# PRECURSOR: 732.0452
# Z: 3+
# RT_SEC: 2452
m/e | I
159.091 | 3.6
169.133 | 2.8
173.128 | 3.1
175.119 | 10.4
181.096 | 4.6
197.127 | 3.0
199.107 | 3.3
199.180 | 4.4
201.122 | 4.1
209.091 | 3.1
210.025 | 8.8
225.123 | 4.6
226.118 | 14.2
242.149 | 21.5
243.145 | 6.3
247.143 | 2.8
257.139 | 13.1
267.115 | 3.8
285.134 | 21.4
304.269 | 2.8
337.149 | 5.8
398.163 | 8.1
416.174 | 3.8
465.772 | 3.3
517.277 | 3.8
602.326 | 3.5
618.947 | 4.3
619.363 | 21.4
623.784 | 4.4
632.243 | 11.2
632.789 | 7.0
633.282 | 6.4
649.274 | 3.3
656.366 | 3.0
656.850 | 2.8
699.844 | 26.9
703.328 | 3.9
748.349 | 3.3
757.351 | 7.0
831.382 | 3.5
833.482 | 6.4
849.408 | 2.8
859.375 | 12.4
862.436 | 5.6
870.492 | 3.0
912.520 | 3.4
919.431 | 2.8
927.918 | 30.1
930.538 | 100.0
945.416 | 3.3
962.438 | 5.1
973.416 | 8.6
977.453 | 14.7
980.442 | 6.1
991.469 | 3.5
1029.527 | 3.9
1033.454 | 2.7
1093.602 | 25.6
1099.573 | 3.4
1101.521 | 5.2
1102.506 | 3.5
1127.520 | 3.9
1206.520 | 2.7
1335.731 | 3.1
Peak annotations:
- 175.119: y1
- 833.482: y7
- 930.538: y8
- 465.772: y8++
- 1093.602: y9
- 1335.731: y11
- 285.134: b2
- 416.174: b3
- 632.243: b5
- 859.375: b7
- 973.416: b8
- 1101.521: b9
- 632.789: b10++
- 602.326: y5-NH3
- 912.520: y8-H2O
- 398.163: b3-H2O
- 623.784: b10-H2O++
- 257.139: a2
- 831.382: a7
- 945.416: a8
- 173.128: int. SL-CO
- 181.096: int. PT-H2O
- 199.107: int. PT
- 201.122: int. SL
- 243.145: int. NK
Proposed sequence: HFMSEVQNKYPTLPFSLR (99%)
Mods: none; Formula: C101H152N26O27S; Calculated monoisotopic mass: 2193.1041 Da; Precursor error: +4.4 ppm; Backbone bonds with an ion: 9 of 17; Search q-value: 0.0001; Source protein: Putative proliferation-associated protein 2G4 (TGGT1_279390, A0A125YVJ6); Protein's organism: Toxoplasma gondii; Precursor neutral mass: 2193.114 Da

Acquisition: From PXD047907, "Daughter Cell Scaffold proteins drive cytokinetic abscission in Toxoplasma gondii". In terms of species, the sample is from Toxoplasma gondii GT1. Sample details: material: tachyzoites. Digestion enzyme: trypsin. The experiment used Q Exactive as its mass spectrometer.